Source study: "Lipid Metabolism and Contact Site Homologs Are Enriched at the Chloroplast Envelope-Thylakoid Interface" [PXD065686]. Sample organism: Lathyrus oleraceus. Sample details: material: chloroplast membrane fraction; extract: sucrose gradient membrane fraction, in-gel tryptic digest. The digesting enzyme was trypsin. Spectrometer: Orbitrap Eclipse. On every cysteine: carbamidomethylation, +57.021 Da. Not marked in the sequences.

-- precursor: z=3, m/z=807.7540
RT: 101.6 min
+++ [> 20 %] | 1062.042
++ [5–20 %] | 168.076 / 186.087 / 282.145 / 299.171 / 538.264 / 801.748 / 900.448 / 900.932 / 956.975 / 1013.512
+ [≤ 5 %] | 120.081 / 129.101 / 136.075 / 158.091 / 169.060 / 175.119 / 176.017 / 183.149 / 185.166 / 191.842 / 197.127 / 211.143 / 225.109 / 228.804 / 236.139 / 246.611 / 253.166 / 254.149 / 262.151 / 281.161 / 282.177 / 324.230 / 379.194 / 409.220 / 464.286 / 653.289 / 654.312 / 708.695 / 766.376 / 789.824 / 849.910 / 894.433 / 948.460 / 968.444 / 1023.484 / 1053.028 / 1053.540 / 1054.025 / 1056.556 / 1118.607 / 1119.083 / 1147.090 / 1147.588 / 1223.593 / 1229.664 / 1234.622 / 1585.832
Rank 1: QGIPLITGRFDSLEQLDEFSR (99%)
Elemental formula: C107H169N29O35 | Calculated mass: 2420.2336 Da | Matched intensity: 78% | Taxon: Pisum sativum | Precursor neutral mass: 2420.240 Da | Residues the ladder does not order: I6-T7, G8-D11, S12-L13
Peak assignments: y18(2+) (1062.042); b3 (299.171); y16(2+) (956.975); parent-H2O(3+) (801.748); b2 (186.087); b2-H2O (168.076); b3-NH3 (282.145); y17(2+) (1013.512); y4 (538.264); internal IP-CO (183.149); y18-NH3(2+) (1053.540); b3-H2O (281.161); y10 (1223.593); y14(2+) (849.910); y5 (653.289); internal IP (211.143); y20(2+) iso1 (1147.588); y8 (1023.484); y7 (894.433); y6 (766.376); b2-NH3 (169.060); a2 (158.091); y18-H2O(2+) (1053.028); y3 (409.220); y2 (262.151); internal IPL (324.230); y1 (175.119); y16-NH3(2+) (948.460); y20(2+) (1147.090); b4-NH3 (379.194); imm. F (120.081)